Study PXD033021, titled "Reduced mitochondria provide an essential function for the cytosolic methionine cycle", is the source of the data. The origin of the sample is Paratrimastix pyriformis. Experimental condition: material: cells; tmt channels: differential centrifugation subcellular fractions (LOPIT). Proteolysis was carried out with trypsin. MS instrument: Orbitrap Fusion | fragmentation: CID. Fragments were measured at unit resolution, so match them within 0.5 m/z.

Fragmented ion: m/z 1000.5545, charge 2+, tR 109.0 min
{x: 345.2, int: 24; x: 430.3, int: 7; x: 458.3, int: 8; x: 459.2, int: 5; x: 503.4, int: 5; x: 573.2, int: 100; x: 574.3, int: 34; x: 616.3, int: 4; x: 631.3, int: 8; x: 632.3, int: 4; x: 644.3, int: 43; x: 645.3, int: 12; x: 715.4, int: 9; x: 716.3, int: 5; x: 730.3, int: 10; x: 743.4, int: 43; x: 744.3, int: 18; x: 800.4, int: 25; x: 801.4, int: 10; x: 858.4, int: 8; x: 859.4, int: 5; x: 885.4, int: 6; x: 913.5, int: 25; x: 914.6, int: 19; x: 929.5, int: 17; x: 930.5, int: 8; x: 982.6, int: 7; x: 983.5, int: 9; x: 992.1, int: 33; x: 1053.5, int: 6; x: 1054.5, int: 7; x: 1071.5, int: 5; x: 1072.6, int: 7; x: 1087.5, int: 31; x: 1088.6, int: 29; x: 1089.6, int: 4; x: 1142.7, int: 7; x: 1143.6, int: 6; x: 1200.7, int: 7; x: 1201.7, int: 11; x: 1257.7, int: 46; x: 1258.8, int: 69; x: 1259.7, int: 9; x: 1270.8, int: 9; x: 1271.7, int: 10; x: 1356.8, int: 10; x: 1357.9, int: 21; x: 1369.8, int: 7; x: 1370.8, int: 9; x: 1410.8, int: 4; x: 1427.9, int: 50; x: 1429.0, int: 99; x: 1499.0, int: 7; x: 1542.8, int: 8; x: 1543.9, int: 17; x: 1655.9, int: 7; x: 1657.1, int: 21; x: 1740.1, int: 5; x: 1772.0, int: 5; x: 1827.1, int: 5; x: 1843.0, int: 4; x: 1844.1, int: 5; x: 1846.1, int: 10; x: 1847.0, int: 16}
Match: (tmt)-DIDAVGLSAAQVQQISR 99%
PTMs: a TMT 6/10/11-plex tag on the N-terminus; Calculated monoisotopic mass: 1999.0901 Da; Intensity explained: 60%; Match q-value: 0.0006; Protein match: 60S ribosomal protein L9 (PAPYR_7380, A0ABQ8UD58); Taxon: Paratrimastix pyriformis; Precursor neutral mass: 1999.094 Da; Specificity: one end was not made by the enzyme
Assignments: 503.4 (y4); 631.3 (y5); 730.3 (y6); 858.4 (y7); 929.5 (y8); 1087.5 (y10); 1200.7 (y11); 1257.7 (y12); 1356.8 (y13); 1427.9 (y14); 1542.8 (y15); 1655.9 (y16); 345.2 (b1); 458.3 (b2); 573.2 (b3); 644.3 (b4); 743.4 (b5); 800.4 (b6); 913.5 (b7); 1071.5 (b9); 1142.7 (b10); 1270.8 (b11); 1369.8 (b12); 983.5 (y9-NH3); 1410.8 (y14-NH3); 1053.5 (b9-H2O); 1054.5 (b9-NH3); 430.3 (a2); 616.3 (a4); 715.4 (a5); 885.4 (a7); 574.3 (b3 iso1); 632.3 (y5 iso1); 645.3 (b4 iso1); 744.3 (b5 iso1); 801.4 (b6 iso1); 859.4 (y7 iso1); 930.5 (y8 iso1); 1143.6 (b10 iso1)